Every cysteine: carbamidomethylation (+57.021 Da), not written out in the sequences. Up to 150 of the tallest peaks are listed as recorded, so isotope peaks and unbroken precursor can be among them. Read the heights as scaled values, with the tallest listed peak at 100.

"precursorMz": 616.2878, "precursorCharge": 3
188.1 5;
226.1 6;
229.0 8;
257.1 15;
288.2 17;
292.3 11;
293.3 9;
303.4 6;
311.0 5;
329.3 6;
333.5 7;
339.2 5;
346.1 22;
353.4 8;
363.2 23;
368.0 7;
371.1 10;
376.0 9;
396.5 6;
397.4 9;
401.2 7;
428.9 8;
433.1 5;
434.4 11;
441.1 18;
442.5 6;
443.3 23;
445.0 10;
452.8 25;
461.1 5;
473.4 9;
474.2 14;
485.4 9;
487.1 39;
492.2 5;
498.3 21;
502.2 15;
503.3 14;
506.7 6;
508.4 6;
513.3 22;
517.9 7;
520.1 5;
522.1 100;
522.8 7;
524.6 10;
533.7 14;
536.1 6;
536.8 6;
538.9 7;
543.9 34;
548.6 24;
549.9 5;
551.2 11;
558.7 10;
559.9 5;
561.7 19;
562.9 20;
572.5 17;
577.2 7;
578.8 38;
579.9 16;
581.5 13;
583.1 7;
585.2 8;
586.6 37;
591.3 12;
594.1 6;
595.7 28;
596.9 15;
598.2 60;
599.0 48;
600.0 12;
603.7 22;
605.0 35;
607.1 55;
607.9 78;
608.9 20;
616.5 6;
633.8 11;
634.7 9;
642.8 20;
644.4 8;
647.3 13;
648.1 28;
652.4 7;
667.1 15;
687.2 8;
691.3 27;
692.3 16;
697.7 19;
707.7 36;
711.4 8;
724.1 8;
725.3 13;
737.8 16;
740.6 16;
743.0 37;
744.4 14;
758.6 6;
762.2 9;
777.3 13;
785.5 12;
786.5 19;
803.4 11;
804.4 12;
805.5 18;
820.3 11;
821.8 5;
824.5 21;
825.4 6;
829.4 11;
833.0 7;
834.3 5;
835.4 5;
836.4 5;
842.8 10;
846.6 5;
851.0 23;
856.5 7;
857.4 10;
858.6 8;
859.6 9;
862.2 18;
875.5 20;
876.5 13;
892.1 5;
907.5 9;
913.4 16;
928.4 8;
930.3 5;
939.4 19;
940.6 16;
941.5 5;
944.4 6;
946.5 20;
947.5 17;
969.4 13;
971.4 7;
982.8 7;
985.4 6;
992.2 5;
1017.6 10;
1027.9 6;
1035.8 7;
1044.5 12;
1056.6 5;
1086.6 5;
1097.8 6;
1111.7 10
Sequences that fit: {"HLSEAESM(ox)AAIQEASEK": 0.99}
Formula: C75H123N21O31S
Precursor mass error: +0.1 ppm
Bond coverage: 8 of 16
Source protein: Uncharacterized protein (KP509_34G055000, A0A8T2QK62)
Protein positions: 1355-1371
Organism: Ceratopteris richardii
Observed mass: 1845.842 Da
Residues the ladder does not order: H1-M8, S15-E16
Ions assigned:
* 363.2 = y3
* 434.4 = y4
* 487.1 = b9 2+
* 522.1 = b10 2+
* 578.8 = b11 2+
* 642.8 = b12 2+
* 691.3 = y6
* 707.7 = b13 2+
* 743.0 = b14 2+
* 786.5 = b15 2+ or y7-H2O
* 804.4 = y7
* 851.0 = b16 2+
* 875.5 = y8
* 876.5 = y8 isotope
* 946.5 = y9

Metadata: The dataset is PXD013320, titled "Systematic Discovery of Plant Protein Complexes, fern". This sample is of Ceratopteris richardii origin. Sample details: run type: fraction series; material: frond extract; extract: native extract, size exclusion chromatography. Protease used: trypsin. The instrument in this experiment was Orbitrap Fusion. Fragment tolerance: 0.5 m/z.